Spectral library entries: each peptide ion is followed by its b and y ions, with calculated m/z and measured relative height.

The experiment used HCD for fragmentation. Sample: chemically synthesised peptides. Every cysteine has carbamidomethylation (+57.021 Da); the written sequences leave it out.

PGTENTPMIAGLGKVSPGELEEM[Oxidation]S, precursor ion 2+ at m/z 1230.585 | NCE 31
- (907.371, 999) (y8)
- (994.403, 508) (y9)
- (600.262, 505) (b6)
- (941.440, 434) (b9)
- (385.172, 315) (b4)
- (828.356, 269) (b8)
- (1012.477, 263) (b10)
- (499.215, 233) (b5)
- (1553.799, 229) (b16)
- (1278.588, 205) (y12)
- (1448.694, 204) (y14)
- (1519.731, 201) (y15)
- (1221.567, 192) (y11)
- (253.085, 150) (y2)
- (1466.767, 139) (b15)
- (256.129, 80) (b3)
- (1104.546, 79) (b22++)
- (1182.582, 79) (b12)
- (810.319, 76) (y7)
- (382.128, 73) (y3)
- (155.081, 72) (b2)
- (624.255, 67) (y5)
- (1093.472, 65) (y10)
- (1860.908, 59) (y18)
- (1069.498, 51) (b11)
- (696.340, 47) (y13++)

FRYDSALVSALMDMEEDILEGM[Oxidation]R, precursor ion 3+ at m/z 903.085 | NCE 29
- (508.218, 999) (y4)
- (379.176, 955) (y3)
- (952.489, 943) (b8)
- (1110.558, 936) (b10)
- (621.302, 888) (y5)
- (853.420, 786) (b7)
- (978.456, 603) (y8)
- (1223.642, 591) (b11)
- (849.413, 461) (y7)
- (1353.566, 455) (y11)
- (1107.499, 406) (y9)
- (175.119, 332) (y1)
- (734.387, 332) (y6)
- (427.214, 309) (b7++)
- (476.748, 273) (b8++)
- (1238.539, 241) (y10)
- (1484.607, 209) (y12)
- (555.783, 177) (b10++)
- (582.267, 164) (b4)
- (335.153, 147) (b5++)
- (612.325, 123) (b11++)
- (520.264, 121) (b9++)

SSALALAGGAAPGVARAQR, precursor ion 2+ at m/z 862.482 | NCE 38
- (246.108, 999) (b3)
- (430.230, 998) (b5)
- (175.119, 894) (y1)
- (359.193, 716) (b4)
- (1110.613, 663) (y12)
- (1181.650, 533) (y13)
- (854.495, 518) (y8)
- (591.329, 314) (y13++)
- (683.389, 306) (y15++)
- (647.871, 258) (y14++)
- (374.215, 253) (y3)
- (1294.734, 245) (y14)
- (555.810, 233) (y12++)
- (775.450, 188) (y17++)
- (543.314, 174) (b6)
- (925.533, 173) (y9)
- (739.931, 167) (y16++)
- (1365.771, 119) (y15)
- (527.299, 84) (y11++)
- (1053.591, 84) (y11)
- (463.270, 80) (y9++)
- (1549.844, 78) (b18)
- (818.966, 78) (y18++)
- (996.570, 59) (y10)
- (175.071, 55) (b2)
- (614.351, 54) (b7)

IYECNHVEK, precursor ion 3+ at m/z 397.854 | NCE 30
- (786.356, 999) (y6)
- (539.735, 539) (y8++)
- (915.399, 527) (y7)
- (147.113, 523) (y1)
- (626.326, 338) (y5)
- (276.155, 322) (y2)
- (375.224, 320) (y3)
- (512.283, 289) (y4)
- (393.682, 267) (y6++)
- (458.203, 248) (y7++)
- (916.398, 183) (b7)
- (277.155, 113) (b2)
- (458.703, 63) (b7++)
- (313.666, 20) (y5++)
- (256.645, 18) (y4++)

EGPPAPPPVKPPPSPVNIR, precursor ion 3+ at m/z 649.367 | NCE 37
- (976.557, 999) (y9)
- (699.417, 408) (y13++)
- (440.256, 370) (y8++)
- (782.452, 310) (y7)
- (879.505, 287) (y8)
- (747.943, 283) (y14++)
- (488.782, 258) (y9++)
- (175.119, 170) (y1)
- (880.515, 141) (y17++)
- (783.462, 138) (y15++)
- (1300.774, 138) (y12)
- (598.367, 125) (y5)
- (187.071, 88) (b2)
- (284.124, 87) (b3)
- (452.214, 84) (b5)
- (1104.652, 80) (y10)
- (685.399, 76) (y6)
- (650.890, 66) (y12++)
- (391.730, 56) (y7++)
- (1397.826, 48) (y13)
- (552.830, 47) (y10++)
- (288.203, 35) (y2)
- (831.988, 34) (y16++)
- (1203.721, 26) (y11)
- (299.687, 25) (y5++)

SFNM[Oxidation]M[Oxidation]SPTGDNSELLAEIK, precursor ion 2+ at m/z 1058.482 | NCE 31
- (1386.711, 999) (y13)
- (460.277, 798) (y4)
- (260.197, 565) (y2)
- (573.361, 455) (y5)
- (349.151, 402) (b3)
- (496.186, 370) (b4)
- (1473.743, 351) (y14)
- (389.239, 320) (y3)
- (1188.611, 304) (y11)
- (147.113, 292) (y1)
- (686.445, 266) (y6)
- (1016.562, 203) (y9)
- (235.108, 161) (b2)
- (1289.658, 140) (y12)
- (902.519, 119) (y8)
- (643.221, 110) (b5)
- (730.253, 108) (b6)
- (693.859, 106) (y13++)
- (1131.589, 96) (y10)
- (815.487, 88) (y7)
- (1620.779, 76) (y15)
- (884.411, 70) (y16++)
- (737.375, 44) (y14++)
- (1430.520, 25) (b13)
- (810.893, 19) (y15++)
- (941.432, 17) (y17++)

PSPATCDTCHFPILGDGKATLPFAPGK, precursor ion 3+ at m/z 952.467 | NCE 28
- (301.187, 999) (y3)
- (616.345, 378) (y6)
- (791.454, 264) (y16++)
- (1274.493, 173) (b11)
- (1278.107, 160) (b24++)
- (185.092, 160) (b2)
- (1258.679, 142) (y13)
- (637.750, 140) (b11++)
- (1336.154, 138) (y25++)
- (147.113, 135) (y1)
- (543.819, 128) (y11++)
- (686.385, 120) (y14++)
- (372.224, 113) (y4)
- (1581.900, 110) (y16)
- (901.514, 107) (y9)
- (564.216, 105) (b10++)
- (742.818, 96) (b13++)
- (1287.628, 91) (y24++)
- (353.182, 90) (b4)
- (204.134, 85) (y2)
- (1120.527, 80) (b21++)
- (1252.109, 79) (y23++)
- (1086.631, 76) (y11)
- (1371.763, 72) (y14)
- (1127.424, 70) (b10)
- (864.988, 70) (y17++)
- (1013.533, 60) (y19++)
- (799.361, 54) (b14++)
- (729.429, 48) (y7)
- (830.477, 44) (y8)
- (1379.670, 40) (y26++)
- (1201.585, 38) (y22++)
- (1242.588, 36) (b23++)
- (990.366, 33) (b9)

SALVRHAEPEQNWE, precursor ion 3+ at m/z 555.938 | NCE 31
- (666.836, 999) (b12++)
- (609.815, 521) (b11++)
- (864.469, 488) (b8)
- (148.060, 338) (y1)
- (432.738, 283) (b8++)
- (545.786, 253) (b10++)
- (334.140, 151) (y2)
- (735.426, 98) (b7)
- (759.876, 74) (b13++)
- (481.264, 72) (b9++)
- (159.076, 72) (b2)
- (272.160, 68) (b3)
- (664.389, 64) (b6)
- (527.330, 59) (b5)
- (368.217, 57) (b7++)
- (1090.564, 48) (b10)
- (332.698, 32) (b6++)
- (1332.666, 18) (b12)
- (1218.623, 13) (b11)
- (371.229, 12) (b4)
- (961.521, 9) (b9)
- (448.183, 9) (y3)

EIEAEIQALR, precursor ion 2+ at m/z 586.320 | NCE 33
- (929.505, 999) (y8)
- (800.462, 856) (y7)
- (600.383, 821) (y5)
- (487.299, 694) (y4)
- (729.425, 686) (y6)
- (359.240, 375) (y3)
- (243.134, 288) (b2)
- (175.119, 212) (y1)
- (288.203, 123) (y2)
- (372.177, 80) (b3)
- (443.214, 47) (b4)
- (300.695, 33) (y5++)
- (572.256, 29) (b5)
- (1042.589, 10) (y9)
- (400.735, 7) (y7++)
- (685.340, 4) (b6)
- (365.216, 3) (y6++)
- (521.798, 3) (y9++)
- (884.436, 2) (b8)
- (465.256, 2) (y8++)

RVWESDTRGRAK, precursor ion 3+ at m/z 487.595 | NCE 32
- (344.714, 999) (y6++)
- (773.358, 628) (b6)
- (571.299, 60) (b4)
- (445.744, 48) (y8++)
- (658.331, 37) (b5)
- (431.272, 30) (y4)
- (603.305, 29) (y10++)
- (652.839, 28) (y11++)
- (442.256, 22) (b3)
- (657.837, 15) (b11++)
- (147.113, 12) (y1)
- (218.150, 8) (y2)
- (256.177, 7) (b2)
- (402.228, 6) (y7++)
- (286.153, 6) (b4++)
- (874.405, 6) (b7)
- (510.265, 5) (y9++)
- (688.421, 4) (y6)